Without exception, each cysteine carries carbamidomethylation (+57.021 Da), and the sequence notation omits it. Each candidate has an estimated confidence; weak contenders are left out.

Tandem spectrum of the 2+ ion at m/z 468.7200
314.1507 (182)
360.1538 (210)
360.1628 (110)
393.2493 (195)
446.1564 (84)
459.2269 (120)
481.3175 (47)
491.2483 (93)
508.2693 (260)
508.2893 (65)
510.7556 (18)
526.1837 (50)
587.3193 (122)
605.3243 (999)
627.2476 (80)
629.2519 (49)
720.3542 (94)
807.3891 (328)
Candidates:
* ESDPDFVK, firm
Elemental formula: C41H61N9O16; Error: +1.9 ppm; Explained intensity: 76%; Cleavages seen: 5 of 7; Precursor neutral mass: 935.425 Da; Order not shown by the fragments: F6-K8
Ion assignments:
360.1538	internal-PDF
393.2493	y_3
491.2483	y_4-17
508.2693	y_4
526.1837	b_5-18
587.3193	y_5-18
605.3243	y_5
720.3542	y_6
807.3891	y_7

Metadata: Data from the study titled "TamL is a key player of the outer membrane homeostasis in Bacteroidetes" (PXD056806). The sample under study is from Flavobacterium johnsoniae. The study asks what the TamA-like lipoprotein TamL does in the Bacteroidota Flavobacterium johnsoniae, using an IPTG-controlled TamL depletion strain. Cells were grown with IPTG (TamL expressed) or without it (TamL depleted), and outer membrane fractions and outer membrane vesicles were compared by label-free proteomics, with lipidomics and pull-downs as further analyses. Recorded for this sample: medium: CYE medium. The digesting enzyme was trypsin. The peptides were measured on timsTOF Pro.